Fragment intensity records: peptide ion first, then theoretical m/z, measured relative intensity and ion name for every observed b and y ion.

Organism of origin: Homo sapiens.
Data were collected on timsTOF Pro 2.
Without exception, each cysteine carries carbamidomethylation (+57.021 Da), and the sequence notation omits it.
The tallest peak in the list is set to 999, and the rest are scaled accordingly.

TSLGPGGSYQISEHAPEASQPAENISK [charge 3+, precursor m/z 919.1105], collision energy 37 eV
234.145=484 [y2]
359.193=963 [b4]
461.272=672 [y4]
635.817=127 [y12^2]
661.352=448 [y6]
707.833=999 [b14^2]
758.404=781 [y7]
820.384=981 [b9]
847.903=605 [y16^2]
856.400=164 [b17^2]
886.463=527 [y8]
904.445=581 [y17^2]
948.442=490 [b10]
973.495=381 [y9]
1050.006=61 [y19^2]
1093.522=309 [y20^2]
1122.032=829 [y21^2]
1199.069=327 [y23^2]
1227.580=957 [y24^2]
1261.593=902 [b25^2]
1270.627=345 [y12]
1341.664=315 [y13]

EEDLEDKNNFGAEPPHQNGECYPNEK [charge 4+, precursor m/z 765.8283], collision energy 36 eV
276.155=539 [y2]
374.119=577 [b3]
487.251=572 [y4]
544.231=999 [b9^2]
616.246=527 [b5]
650.314=422 [y5]
736.815=810 [y12^2]
785.341=677 [y13^2]
810.345=166 [y6]
849.862=272 [y14^2]
859.368=660 [b7]
885.381=500 [y15^2]
911.898=516 [b16^2]
913.892=682 [y16^2]
973.411=250 [b8]
996.409=400 [y8]
1044.447=716 [y18^2]
1087.454=194 [b9]
1110.452=450 [y9]
1362.581=305 [b12]

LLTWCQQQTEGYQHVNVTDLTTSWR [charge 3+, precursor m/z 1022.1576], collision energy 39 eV
328.223=789 [b3]
549.278=217 [y4]
650.326=861 [y5]
763.410=526 [y6]
878.437=519 [y7]
887.404=539 [b14^2]
953.458=802 [y16^2]
979.484=158 [y8]
1003.982=532 [y17^2]
1068.011=545 [y18^2]
1078.553=388 [y9]
1132.041=730 [y19^2]
1196.070=999 [y20^2]
1276.085=447 [y21^2]
1291.664=125 [y11]
1428.723=302 [y12]

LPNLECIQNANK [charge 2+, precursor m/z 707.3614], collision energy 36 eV
325.187=473 [b3]
446.236=545 [y4]
567.314=999 [b5]
574.294=975 [y5]
687.378=296 [y6]
727.344=435 [b6]
840.428=43 [b7]
847.409=588 [y7]
976.452=440 [y8]
1089.536=406 [y9]
1153.567=105 [b10]
1203.579=421 [y10]

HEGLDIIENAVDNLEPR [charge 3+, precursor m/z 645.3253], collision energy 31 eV
272.172=410 [y2]
401.214=574 [y3]
514.298=226 [y4]
546.770=999 [b10^2]
628.341=337 [y5]
665.325=352 [b6]
743.368=325 [y6]
778.409=306 [b7]
1027.517=84 [y9]
1156.559=310 [y10]

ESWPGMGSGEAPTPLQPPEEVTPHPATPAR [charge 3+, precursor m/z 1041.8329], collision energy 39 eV
612.346=579 [y6]
688.276=145 [b6]
701.360=820 [y13^2]
749.886=999 [y14^2]
832.329=944 [b8]
918.984=620 [y17^2]
1018.393=379 [b10]
1190.101=455 [y23^2]
1256.576=613 [b24^2]
1287.531=276 [b13]
1361.169=510 [y27^2]
1497.668=827 [b15]

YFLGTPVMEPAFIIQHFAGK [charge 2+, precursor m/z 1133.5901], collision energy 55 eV
311.139=286 [b2]
422.240=299 [y4]
481.245=273 [b4]
559.299=267 [y5]
582.292=999 [b5]
687.357=229 [y6]
800.441=339 [y7]
1038.496=113 [b9]
1060.594=280 [y9]
1135.549=182 [b10]
1228.684=107 [y11]
1357.726=185 [y12]

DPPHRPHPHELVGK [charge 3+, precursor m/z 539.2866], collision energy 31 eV
204.134=999 [y2]
303.203=666 [y3]
390.224=873 [y7^2]
416.287=689 [y4]
536.265=735 [b9^2]
545.329=689 [y5]
585.331=792 [y10^2]
653.860=454 [y11^2]
682.388=321 [y6]
700.353=557 [b6]
702.386=672 [y12^2]
735.373=655 [b13^2]
750.913=666 [y13^2]
779.441=637 [y7]
837.411=224 [b7]
1169.654=390 [y10]

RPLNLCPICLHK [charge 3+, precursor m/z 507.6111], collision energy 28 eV
297.690=518 [b5^2]
367.245=292 [b3]
397.256=305 [y3]
481.288=743 [b4]
557.286=405 [y4]
594.372=684 [b5]
670.370=236 [y5]
754.403=478 [b6]
767.423=999 [y6]
927.454=179 [y7]